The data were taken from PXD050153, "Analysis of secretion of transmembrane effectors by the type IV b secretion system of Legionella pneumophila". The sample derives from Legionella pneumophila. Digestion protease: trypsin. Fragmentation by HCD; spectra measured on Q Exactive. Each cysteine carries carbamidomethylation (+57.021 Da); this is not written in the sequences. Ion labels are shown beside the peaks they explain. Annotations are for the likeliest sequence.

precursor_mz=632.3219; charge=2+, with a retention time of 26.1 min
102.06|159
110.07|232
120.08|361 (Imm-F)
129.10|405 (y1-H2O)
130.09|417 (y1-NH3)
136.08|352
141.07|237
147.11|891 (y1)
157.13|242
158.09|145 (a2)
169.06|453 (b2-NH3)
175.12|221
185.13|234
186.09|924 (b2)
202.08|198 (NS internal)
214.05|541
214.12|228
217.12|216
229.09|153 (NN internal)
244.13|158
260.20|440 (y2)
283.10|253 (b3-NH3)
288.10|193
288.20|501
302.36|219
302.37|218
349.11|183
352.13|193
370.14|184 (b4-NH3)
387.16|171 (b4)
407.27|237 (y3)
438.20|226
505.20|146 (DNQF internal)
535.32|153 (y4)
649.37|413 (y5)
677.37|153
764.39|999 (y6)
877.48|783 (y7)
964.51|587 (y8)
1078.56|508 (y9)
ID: ANNSLDNQFLK (very high, 99%)
PTMs: none
Calculated mass: 1262.6255 Da
Error: +3.0 ppm
Bonds covered: 9 of 10
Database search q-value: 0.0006